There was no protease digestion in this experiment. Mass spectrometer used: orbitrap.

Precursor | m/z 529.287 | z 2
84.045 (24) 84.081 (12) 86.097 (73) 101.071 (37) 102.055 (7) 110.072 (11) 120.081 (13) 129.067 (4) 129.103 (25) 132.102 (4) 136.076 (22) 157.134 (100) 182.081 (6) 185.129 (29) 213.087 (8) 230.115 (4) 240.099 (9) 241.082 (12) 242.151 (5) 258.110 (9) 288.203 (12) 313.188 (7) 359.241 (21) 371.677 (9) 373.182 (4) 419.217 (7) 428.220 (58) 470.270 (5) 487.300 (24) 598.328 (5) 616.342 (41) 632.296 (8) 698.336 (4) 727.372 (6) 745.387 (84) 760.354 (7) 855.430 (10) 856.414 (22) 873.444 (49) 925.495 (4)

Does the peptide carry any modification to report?
Modifications to report: none.

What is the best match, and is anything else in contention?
{"ALQEEQARL": 0.99}

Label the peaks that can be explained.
{"Imm-E-H2O": 84.045, "Imm-L/I": 86.097, "Imm-Q": 101.071, "Imm-E": 102.055, "y1": 132.102, "a2": 157.134, "b2": 185.129, "int. QE-CO": 230.115, "int. QE-H2O": 240.099, "int. LQ": 242.151, "int. QE": 258.110, "y2": 288.203, "b3": 313.188, "y3": 359.241, "y7-H2O++": 428.220, "y4-NH3": 470.270, "y4": 487.300, "y5-H2O": 598.328, "y5": 616.342, "y6-H2O": 727.372, "y6": 745.387, "y7-H2O": 855.430, "y7-NH3": 856.414, "y7": 873.444}

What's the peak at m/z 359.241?
The peak at m/z 359.241 is assigned to y3, which represents the last 3 residues (ARL), charge 1+.